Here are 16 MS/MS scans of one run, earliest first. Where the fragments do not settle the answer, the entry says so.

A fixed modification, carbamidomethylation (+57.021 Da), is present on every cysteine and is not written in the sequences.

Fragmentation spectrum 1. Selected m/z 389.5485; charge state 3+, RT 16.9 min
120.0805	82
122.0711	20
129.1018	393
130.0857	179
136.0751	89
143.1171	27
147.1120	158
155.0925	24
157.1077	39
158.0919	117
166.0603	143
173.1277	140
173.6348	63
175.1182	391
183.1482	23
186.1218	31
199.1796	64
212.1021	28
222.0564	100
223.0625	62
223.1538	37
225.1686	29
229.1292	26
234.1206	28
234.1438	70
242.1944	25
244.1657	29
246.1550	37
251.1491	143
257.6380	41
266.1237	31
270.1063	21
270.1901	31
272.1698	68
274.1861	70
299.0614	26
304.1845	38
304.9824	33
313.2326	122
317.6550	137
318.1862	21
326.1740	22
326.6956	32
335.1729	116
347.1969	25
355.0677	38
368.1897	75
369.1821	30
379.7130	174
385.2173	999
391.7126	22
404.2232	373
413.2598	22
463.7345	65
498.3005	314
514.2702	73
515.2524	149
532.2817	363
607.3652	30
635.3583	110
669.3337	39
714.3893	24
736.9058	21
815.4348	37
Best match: RLDIHQGTAR
How sure: 0.99
Precursor error: -6.8 ppm | Backbone bonds with an ion: 7 of 9 | Protein's organism: Mus musculus
Annotated peaks:
y1 175.1182
y2 246.1550
y4 404.2232
y5 532.2817
y6 669.3337
y6²⁺ 335.1729
y7²⁺ 391.7126
b2 270.1901
b3 385.2173
b4 498.3005
b5 635.3583
b5²⁺ 318.1862
y1-H2O 157.1077
y1-NH3 158.0919
y2-NH3 229.1292
y5-H2O 514.2702
y5-NH3 515.2524
y5-H2O²⁺ 257.6380
b3-NH3 368.1897
a2 242.1944
a5 607.3652
internal IH-CO 223.1538
internal IH 251.1491
internal HQ 266.1237

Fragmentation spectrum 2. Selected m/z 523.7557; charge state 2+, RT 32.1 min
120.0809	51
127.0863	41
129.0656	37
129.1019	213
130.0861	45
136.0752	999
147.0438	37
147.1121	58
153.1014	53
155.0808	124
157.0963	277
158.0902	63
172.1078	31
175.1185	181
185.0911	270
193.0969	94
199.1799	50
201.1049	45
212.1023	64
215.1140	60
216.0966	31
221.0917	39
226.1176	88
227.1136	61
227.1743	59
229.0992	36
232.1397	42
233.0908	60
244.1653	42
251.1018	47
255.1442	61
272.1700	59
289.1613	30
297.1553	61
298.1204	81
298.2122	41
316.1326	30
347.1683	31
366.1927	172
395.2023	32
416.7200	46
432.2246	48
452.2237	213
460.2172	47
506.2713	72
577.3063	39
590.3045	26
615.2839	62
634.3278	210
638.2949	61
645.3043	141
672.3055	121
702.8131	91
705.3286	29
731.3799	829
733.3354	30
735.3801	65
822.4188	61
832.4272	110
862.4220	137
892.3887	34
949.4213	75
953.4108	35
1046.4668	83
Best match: SPMPGAAYPR
How sure: 0.99
Precursor error: -4.4 ppm | Backbone bonds with an ion: 7 of 9 | Protein's organism: Mus musculus
Annotated peaks:
y1 175.1185
y2 272.1700
y4 506.2713
y5 577.3063
y5²⁺ 289.1613
y6 634.3278
y7 731.3799
y7²⁺ 366.1927
y8 862.4220
b2 185.0911
b3 316.1326
y1-NH3 158.0902
y2-NH3 255.1442
b3-H2O 298.1204
a2 157.0963
internal PG-CO 127.0863
internal GA 129.0656
internal PG 155.0808
internal PM-CO 201.1049
internal PGA 226.1176
internal PM 229.0992
internal PGAA 297.1553
internal PGAAY 460.2172
immonium Y 136.0752

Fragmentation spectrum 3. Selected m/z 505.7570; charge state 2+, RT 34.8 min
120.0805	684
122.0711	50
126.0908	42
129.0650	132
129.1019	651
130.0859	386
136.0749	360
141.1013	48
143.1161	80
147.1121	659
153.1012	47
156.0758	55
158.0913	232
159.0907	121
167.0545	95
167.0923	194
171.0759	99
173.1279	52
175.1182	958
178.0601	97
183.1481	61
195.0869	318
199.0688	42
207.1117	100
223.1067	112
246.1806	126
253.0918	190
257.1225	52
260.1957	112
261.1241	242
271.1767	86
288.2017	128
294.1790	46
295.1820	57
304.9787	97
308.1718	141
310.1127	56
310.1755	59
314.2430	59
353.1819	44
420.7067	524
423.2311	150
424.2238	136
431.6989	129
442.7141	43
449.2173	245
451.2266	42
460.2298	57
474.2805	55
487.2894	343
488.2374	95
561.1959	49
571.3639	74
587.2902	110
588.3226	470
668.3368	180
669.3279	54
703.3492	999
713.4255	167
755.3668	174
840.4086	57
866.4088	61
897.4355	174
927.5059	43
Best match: LGHN(deam)NWLR
How sure: 0.98
Precursor error: -9.8 ppm | Backbone bonds with an ion: 7 of 7 | Protein's organism: Mus musculus
Annotated peaks:
y1 175.1182
y2 288.2017
y3 474.2805
y4 588.3226
y5 703.3492
y6 840.4086
y6²⁺ 420.7067
y7 897.4355
y7²⁺ 449.2173
b3 308.1718
y1-NH3 158.0913
y2-NH3 271.1767
b2-H2O 153.1012
a2 143.1161
internal GHN(deam) 310.1127
immonium W 159.0907

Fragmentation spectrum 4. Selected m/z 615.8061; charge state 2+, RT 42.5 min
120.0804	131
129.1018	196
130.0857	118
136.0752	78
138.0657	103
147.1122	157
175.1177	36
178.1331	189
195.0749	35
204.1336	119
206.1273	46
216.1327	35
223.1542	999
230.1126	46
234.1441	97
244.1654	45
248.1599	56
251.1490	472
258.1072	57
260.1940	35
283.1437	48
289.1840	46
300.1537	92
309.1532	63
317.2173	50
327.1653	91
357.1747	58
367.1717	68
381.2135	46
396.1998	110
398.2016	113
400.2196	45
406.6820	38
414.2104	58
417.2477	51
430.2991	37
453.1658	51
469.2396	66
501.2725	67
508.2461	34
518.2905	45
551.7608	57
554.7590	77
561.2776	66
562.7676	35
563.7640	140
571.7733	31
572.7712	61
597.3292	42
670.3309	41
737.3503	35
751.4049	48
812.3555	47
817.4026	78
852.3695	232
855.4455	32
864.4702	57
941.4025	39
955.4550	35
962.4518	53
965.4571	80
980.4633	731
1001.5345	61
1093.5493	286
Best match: HIYFITGETK and a sodium ion in place of a proton (+21.982 Da), position not fixed by the fragments
How sure: 0.90
Protein's organism: Mus musculus
Annotated peaks:
y1 147.1122
y2 248.1599
y6 670.3309
y7 817.4026
y8 980.4633
y9 1093.5493
b2 251.1490
b3 414.2104
b4 561.2776
y1-H2O 129.1018
y1-NH3 130.0857
y8-H2O 962.4518
b3-H2O 396.1998
a2 223.1542
immonium F 120.0804
immonium Y 136.0752

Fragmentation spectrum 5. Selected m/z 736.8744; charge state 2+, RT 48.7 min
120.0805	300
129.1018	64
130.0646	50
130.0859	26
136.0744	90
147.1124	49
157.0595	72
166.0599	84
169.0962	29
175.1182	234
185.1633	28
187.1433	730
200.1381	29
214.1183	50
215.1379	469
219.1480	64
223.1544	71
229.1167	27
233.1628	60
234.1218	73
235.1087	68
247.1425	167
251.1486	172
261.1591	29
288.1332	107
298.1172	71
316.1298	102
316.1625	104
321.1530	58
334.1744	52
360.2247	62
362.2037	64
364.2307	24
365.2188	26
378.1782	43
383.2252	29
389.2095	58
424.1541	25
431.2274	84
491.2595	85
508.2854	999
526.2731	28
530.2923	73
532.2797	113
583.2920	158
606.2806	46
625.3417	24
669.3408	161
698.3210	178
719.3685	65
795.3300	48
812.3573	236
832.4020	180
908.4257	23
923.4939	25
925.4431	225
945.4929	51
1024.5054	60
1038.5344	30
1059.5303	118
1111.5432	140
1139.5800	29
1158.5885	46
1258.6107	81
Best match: TLFSVINN(deam)GHNQK
How sure: 0.99
Precursor error: -5.2 ppm | Backbone bonds with an ion: 10 of 12 | Protein's organism: Mus musculus
Annotated peaks:
y1 147.1124
y3 389.2095
y4 526.2731
y5 583.2920
y6 698.3210
y7 812.3573
y8 925.4431
y9 1024.5054
y10 1111.5432
y11 1258.6107
b2 215.1379
b3 362.2037
y1-H2O 129.1018
y1-NH3 130.0859
y7-NH3 795.3300
y8-NH3 908.4257
b4-H2O 431.2274
b5-H2O 530.2923
a2 187.1433
internal LF-CO 233.1628
internal FS 235.1087
internal LF 261.1591
internal FSV-H2O 316.1625
internal FSV 334.1744
internal NN(deam)GH 424.1541
immonium F 120.0805

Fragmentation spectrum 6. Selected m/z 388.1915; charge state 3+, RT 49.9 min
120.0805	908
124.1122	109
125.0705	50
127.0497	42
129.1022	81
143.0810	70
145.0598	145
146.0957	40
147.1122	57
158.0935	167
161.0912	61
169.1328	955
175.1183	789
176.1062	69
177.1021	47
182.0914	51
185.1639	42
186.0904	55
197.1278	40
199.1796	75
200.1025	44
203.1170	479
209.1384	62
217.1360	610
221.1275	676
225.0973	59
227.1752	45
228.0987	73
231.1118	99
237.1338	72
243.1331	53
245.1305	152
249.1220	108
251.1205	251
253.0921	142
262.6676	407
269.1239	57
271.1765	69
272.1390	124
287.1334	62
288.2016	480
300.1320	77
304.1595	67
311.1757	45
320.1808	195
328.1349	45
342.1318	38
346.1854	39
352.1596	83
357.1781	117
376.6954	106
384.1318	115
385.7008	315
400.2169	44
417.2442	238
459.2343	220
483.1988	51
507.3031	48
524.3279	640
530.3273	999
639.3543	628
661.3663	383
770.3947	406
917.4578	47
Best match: GSTFMDHVLR
How sure: 0.99
Precursor error: -6.4 ppm | Backbone bonds with an ion: 7 of 9 | Protein's organism: Mus musculus
Annotated peaks:
y1 175.1183
y2 288.2016
y4 524.3279
y4²⁺ 262.6676
y5 639.3543
y5²⁺ 320.1808
y6 770.3947
y6²⁺ 385.7008
y7 917.4578
y7²⁺ 459.2343
b2 145.0598
y1-NH3 158.0935
y2-NH3 271.1765
y4-NH3 507.3031
y5-H2O²⁺ 311.1757
y6-H2O²⁺ 376.6954
b2-H2O 127.0497
b3-H2O 228.0987
internal HV-CO 209.1384
internal TF-CO 221.1275
internal DH-CO 225.0973
internal TF-H2O 231.1118
internal HV 237.1338
internal TF 249.1220
internal DH 253.0921
internal DHV 352.1596
internal MDH 384.1318
internal MDHV 483.1988
immonium F 120.0805

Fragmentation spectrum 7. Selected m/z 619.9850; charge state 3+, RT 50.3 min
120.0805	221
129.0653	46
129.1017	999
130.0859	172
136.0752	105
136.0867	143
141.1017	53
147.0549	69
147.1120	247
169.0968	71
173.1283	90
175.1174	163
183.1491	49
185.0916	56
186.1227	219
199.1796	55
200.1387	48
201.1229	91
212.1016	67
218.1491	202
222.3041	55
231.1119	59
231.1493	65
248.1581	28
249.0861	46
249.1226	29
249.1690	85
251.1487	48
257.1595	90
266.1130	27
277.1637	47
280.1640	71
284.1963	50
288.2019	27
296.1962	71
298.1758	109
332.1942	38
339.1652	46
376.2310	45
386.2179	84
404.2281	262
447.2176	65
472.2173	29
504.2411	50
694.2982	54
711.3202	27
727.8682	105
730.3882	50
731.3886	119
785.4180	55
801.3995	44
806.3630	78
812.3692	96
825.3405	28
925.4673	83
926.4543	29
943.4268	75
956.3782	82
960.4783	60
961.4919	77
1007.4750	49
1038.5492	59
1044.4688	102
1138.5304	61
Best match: AGKFPSLLTHN(deam)ENMVAK
How sure: 0.55
Not ruled out: AGKFPSLLTHNEN(deam)MVAK (0.40)
The fragments leave the site open.
Protein's organism: Mus musculus
Annotated peaks (best match):
y1 147.1120
y2 218.1491
y7 806.3630
y8 943.4268
y8²⁺ 472.2173
y9 1044.4688
y13²⁺ 727.8682
y14²⁺ 801.3995
b2 129.0653
b3 257.1595
b4 404.2281
y1-H2O 129.1017
y1-NH3 130.0859
y2-H2O 200.1387
y2-NH3 201.1229
b3-H2O²⁺ 120.0805
b4-H2O 386.2179
a4 376.2310
internal PSL-H2O 280.1640
internal PSL 298.1758

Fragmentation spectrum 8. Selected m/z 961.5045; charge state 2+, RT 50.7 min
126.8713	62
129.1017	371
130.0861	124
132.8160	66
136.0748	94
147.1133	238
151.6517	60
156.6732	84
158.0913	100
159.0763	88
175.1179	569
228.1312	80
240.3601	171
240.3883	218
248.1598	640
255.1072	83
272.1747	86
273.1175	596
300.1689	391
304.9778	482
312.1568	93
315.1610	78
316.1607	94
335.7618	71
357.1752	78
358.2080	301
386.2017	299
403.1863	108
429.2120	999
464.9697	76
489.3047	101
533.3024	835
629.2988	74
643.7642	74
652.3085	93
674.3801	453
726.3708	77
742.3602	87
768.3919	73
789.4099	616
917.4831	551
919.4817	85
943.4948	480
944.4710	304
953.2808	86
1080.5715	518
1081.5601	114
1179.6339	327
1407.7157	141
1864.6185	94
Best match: ASNLQDLVYKN(deam)GQAGITK via the M+1 peak
How sure: 0.90
Backbone bonds with an ion: 11 of 17 | Protein's organism: Mus musculus
Annotated peaks:
y1 147.1133
y2 248.1598
y5 489.3047
y7 674.3801
y8 789.4099
y10 1080.5715
y11 1179.6339
y14²⁺ 768.3919
b2 159.0763
b3 273.1175
b4 386.2017
b6 629.2988
b7 742.3602
y1-H2O 129.1017
y1-NH3 130.0861
b3-H2O 255.1072
a4 358.2080
internal LQD 357.1752
immonium Y 136.0748

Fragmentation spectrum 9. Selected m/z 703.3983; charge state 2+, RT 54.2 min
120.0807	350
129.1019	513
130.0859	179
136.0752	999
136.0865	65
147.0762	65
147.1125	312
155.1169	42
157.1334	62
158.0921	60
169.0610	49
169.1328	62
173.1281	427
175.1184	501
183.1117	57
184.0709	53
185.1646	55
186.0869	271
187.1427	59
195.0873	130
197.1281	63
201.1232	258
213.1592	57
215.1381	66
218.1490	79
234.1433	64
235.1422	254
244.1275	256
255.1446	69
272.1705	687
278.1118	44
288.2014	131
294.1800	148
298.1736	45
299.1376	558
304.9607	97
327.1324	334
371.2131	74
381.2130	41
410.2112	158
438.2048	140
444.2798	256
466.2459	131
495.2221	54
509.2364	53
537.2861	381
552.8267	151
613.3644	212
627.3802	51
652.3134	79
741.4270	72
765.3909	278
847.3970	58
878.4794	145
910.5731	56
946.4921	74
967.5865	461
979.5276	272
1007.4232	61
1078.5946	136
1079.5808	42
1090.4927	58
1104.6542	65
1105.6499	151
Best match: GSGVHGGLIILEPR via the M+1 peak
How sure: 0.85
Backbone bonds with an ion: 6 of 13 | Protein's organism: Mus musculus
Annotated peaks:
y1 175.1184
y2 272.1705
y5 627.3802
y8 910.5731
y9 967.5865
y10 1104.6542
y10²⁺ 552.8267
b5 438.2048
b6 495.2221
y1-NH3 158.0921
y2-NH3 255.1446
b3-H2O 184.0709
a5 410.2112
internal SGV 244.1275
y10 iso1 1105.6499

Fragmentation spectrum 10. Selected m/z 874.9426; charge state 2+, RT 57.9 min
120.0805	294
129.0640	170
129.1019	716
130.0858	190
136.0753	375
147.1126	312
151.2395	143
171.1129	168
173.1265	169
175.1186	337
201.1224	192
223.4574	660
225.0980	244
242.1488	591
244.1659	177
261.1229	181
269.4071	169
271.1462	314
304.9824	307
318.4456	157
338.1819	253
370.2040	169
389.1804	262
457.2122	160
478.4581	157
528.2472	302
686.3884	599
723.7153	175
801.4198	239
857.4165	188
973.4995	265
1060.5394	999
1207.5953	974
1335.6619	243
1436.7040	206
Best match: AGIATQFSTAN(deam)GQVNLR
How sure: 0.99
Precursor error: -8.4 ppm | Backbone bonds with an ion: 10 of 16
Annotated peaks:
y1 175.1186
y6 686.3884
y7 801.4198
y9 973.4995
y10 1060.5394
y11 1207.5953
y12 1335.6619
y13 1436.7040
b2 129.0640
b3 242.1488
internal GI 171.1129
immonium F 120.0805

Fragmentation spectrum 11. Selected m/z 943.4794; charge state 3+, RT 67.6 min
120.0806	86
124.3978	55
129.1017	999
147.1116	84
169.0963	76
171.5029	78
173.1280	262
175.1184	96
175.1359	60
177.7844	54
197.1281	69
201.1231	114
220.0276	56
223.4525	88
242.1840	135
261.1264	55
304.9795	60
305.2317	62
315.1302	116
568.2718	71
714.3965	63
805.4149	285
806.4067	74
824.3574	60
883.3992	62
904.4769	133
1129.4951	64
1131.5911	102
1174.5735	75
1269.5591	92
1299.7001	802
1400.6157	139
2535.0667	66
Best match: SLETHSDLMDSALKPANLVSTSQNLR via the M+1 peak
How sure: 0.90
Backbone bonds with an ion: 10 of 25 | Protein's organism: Mus musculus
Annotated peaks:
y1 175.1184
y7 805.4149
y8 904.4769
y10 1131.5911
y12 1299.7001
y13²⁺ 714.3965
b2 201.1231
b5 568.2718
b8 883.3992
b10 1129.4951
b13 1400.6157
b12-H2O 1269.5591
a2 173.1280
internal PA 169.0963
internal LK 242.1840

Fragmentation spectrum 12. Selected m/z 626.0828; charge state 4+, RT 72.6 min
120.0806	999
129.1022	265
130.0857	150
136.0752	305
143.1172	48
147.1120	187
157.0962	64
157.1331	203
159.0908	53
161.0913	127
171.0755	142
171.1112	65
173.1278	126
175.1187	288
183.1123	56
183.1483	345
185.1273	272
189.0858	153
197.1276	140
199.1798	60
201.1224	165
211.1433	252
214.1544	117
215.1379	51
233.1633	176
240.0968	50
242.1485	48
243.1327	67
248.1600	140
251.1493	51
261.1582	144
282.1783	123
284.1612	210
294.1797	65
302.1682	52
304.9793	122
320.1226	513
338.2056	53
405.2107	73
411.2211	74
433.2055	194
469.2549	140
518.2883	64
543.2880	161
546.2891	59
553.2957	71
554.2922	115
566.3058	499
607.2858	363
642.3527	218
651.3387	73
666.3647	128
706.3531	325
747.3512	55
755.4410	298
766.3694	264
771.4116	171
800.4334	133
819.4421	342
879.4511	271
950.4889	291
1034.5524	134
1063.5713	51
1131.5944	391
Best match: QILESLSTSPLAEPPHFVEHIR via the M+1 peak
How sure: 0.90
Backbone bonds with an ion: 7 of 21 | Protein's organism: Mus musculus
Annotated peaks:
y1 175.1187
y6 800.4334
y7²⁺ 469.2549
y8 1034.5524
y9 1131.5944
y9²⁺ 566.3058
b2 242.1485
b7 771.4116
b3-NH3 338.2056
b5-H2O 553.2957
b5-NH3 554.2922
a2 214.1544
internal PLA 282.1783
internal LST-H2O 284.1612
internal LST 302.1682
internal PLAE 411.2211
internal PHFVEH 747.3512
immonium F 120.0806

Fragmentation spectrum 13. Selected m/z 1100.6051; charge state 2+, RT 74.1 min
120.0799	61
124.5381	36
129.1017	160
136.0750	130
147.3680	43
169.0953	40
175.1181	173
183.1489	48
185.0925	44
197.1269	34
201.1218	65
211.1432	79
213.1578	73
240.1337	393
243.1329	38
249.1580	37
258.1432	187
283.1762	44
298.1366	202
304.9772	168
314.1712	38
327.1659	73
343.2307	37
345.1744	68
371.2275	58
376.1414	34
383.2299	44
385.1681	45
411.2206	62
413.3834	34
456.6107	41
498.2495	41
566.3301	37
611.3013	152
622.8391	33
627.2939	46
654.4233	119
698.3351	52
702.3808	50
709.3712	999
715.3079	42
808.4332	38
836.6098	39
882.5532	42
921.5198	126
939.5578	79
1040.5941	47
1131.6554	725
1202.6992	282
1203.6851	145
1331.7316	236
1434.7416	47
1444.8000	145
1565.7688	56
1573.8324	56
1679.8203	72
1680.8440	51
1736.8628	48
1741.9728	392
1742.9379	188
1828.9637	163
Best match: GTVISPAELEAPILVPHTAQR via the M+1 peak
How sure: 0.99
Backbone bonds with an ion: 12 of 20 | Protein's organism: Mus musculus
Annotated peaks:
y1 175.1181
y6 709.3712
y7 808.4332
y8 921.5198
y10 1131.6554
y10²⁺ 566.3301
y11 1202.6992
y12 1331.7316
y13 1444.8000
y14 1573.8324
y16 1741.9728
y17 1828.9637
b3 258.1432
b4 371.2275
b3-H2O 240.1337
a4 343.2307
internal PA 169.0953
internal PI-CO 183.1489
internal SP 185.0925
internal VP 197.1269
internal TV 201.1218
internal PI 211.1432
internal VI 213.1578
internal EL 243.1329
internal PAE 298.1366
internal AEL 314.1712
internal SPAE 385.1681
internal PAEL 411.2206
internal PAELEA 611.3013

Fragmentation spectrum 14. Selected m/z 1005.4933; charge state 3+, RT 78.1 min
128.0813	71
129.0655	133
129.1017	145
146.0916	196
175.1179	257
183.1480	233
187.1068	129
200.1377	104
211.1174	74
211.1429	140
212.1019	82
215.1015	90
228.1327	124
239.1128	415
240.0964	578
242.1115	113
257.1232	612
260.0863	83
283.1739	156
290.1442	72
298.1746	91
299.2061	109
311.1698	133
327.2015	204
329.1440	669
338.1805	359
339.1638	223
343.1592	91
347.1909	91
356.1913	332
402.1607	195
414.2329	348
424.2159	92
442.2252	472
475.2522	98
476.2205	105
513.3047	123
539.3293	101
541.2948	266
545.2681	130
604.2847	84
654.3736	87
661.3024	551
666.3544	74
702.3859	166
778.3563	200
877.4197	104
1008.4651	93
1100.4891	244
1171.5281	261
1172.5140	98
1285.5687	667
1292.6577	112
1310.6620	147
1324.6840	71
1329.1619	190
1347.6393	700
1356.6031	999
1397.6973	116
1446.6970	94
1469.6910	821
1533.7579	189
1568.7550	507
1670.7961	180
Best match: QQVPLSTATVSMVHSVPELMVSSEQAEK via the M+2 peak
How sure: 0.90
Backbone bonds with an ion: 12 of 27 | Protein's organism: Mus musculus
Annotated peaks:
y3 347.1909
y4 475.2522
y5 604.2847
y7 778.3563
y8 877.4197
y9 1008.4651
y12 1347.6393
y13 1446.6970
y14 1533.7579
y15 1670.7961
y25²⁺ 1329.1619
b2 257.1232
b3 356.1913
y1-H2O 129.1017
b2-H2O 239.1128
b2-NH3 240.0964
b3-H2O 338.1805
b3-NH3 339.1638
b13-H2O 1324.6840
internal PLS 298.1746
internal EQA 329.1440

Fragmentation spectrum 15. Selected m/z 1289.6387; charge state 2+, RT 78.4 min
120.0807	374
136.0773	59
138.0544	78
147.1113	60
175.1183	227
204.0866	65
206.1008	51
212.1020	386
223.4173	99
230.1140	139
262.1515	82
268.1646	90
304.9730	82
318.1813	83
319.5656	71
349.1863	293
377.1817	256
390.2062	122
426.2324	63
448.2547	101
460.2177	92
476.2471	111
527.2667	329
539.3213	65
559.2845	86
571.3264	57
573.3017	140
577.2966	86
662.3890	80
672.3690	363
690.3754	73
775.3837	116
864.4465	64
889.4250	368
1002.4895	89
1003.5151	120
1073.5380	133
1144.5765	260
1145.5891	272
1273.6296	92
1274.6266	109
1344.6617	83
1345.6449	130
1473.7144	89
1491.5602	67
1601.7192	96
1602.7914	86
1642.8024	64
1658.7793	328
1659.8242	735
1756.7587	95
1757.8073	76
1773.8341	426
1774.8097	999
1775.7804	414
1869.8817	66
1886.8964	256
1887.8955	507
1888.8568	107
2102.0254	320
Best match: GTAFVTLLN(deam)GEQAEAAINTFHQSR via the M+2 peak
How sure: 0.85
Backbone bonds with an ion: 17 of 23 | Protein's organism: Mus musculus
Annotated peaks:
y1 175.1183
y2 262.1515
y3 390.2062
y4 527.2667
y6 775.3837
y7 889.4250
y9 1073.5380
y10 1144.5765
y11 1273.6296
y12 1344.6617
y15 1658.7793
y16 1773.8341
y17 1886.8964
b3 230.1140
b4 377.1817
b5 476.2471
b6 577.2966
b7 690.3754
y16-NH3 1756.7587
y17-NH3 1869.8817
b3-H2O 212.1020
b6-H2O 559.2845
b7-H2O 672.3690
a4 349.1863
a5 448.2547
a7 662.3890
internal AFV 318.1813
immonium F 120.0807
y10 iso1 1145.5891
y11 iso1 1274.6266
y17 iso1 1887.8955

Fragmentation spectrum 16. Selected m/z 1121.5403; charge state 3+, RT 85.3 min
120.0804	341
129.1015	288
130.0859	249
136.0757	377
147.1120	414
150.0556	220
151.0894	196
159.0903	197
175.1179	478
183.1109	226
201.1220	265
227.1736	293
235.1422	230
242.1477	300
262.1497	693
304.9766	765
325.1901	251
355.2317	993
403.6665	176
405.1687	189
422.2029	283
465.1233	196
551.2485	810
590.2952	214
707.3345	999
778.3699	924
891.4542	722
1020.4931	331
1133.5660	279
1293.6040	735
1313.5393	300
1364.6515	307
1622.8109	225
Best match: LLQVWEQQHSAFADLTEACLELAGVEGSMK via the M+2 peak
How sure: 0.90
Backbone bonds with an ion: 12 of 29 | Protein's organism: Mus musculus
Annotated peaks:
y1 147.1120
y4 422.2029
y5 551.2485
y7 707.3345
y8 778.3699
y9 891.4542
y10 1020.4931
y11 1133.5660
y12 1293.6040
y13 1364.6515
b2 227.1736
b3 355.2317
y1-H2O 129.1015
y1-NH3 130.0859
internal LQ 242.1477
immonium F 120.0804
immonium W 159.0903

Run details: Species: Mus musculus. Conditions of this sample: material: male germ cells; fraction: fraction 3. The protease used was trypsin. The spectra come from Q Exactive HF, and fragmentation was by HCD.